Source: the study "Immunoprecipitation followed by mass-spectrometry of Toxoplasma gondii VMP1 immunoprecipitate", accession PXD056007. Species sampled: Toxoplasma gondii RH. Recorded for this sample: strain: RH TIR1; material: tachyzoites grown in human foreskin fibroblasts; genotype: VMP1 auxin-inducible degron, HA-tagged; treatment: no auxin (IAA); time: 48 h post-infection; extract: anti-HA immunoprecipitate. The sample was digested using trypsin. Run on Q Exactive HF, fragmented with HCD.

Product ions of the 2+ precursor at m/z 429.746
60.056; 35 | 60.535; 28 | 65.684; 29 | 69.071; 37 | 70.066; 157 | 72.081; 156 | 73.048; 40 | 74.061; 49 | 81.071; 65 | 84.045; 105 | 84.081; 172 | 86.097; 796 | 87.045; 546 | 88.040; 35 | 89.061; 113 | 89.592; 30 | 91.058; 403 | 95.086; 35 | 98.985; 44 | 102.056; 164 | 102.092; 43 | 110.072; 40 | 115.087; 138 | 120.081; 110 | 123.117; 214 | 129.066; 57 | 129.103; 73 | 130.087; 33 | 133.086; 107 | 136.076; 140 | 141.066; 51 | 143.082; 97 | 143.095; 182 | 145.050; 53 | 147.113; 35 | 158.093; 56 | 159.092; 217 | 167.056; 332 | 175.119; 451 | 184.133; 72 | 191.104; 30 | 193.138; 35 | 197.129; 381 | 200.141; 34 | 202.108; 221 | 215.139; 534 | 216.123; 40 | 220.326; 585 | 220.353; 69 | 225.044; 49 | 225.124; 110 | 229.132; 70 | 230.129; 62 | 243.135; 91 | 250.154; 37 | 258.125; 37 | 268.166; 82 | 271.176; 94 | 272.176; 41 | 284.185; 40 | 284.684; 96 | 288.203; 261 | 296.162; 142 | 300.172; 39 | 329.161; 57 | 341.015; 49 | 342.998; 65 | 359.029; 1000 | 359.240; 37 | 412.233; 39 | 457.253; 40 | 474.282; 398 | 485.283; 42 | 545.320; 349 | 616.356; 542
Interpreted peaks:
mz,ion
84.045,E-H2O immonium
86.097,L/I immonium
102.056,a1
158.093,y1-NH3
159.092,W immonium
175.119,y1
215.139,a2
225.124,b2-H2O
243.135,b2
271.176,y2-NH3
288.203,y2
296.162,b3-H2O
300.172,y5-NH3^2+
329.161,AAW internal
457.253,y3-NH3
474.282,y3
545.320,y4
616.356,y5
Assignment: ELAAWLR (0.95)
Mods: none
Formula: C40H63N11O10
Matched intensity: 39%
Bond coverage: 5 of 6
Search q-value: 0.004
Protein: Endonuclease/exonuclease/phosphatase domain-containing protein (BN1205_002750, B6KHC4)
Protein positions: 333-339
Taxon: Toxoplasma gondii
Stretches of unproven order: E1-L2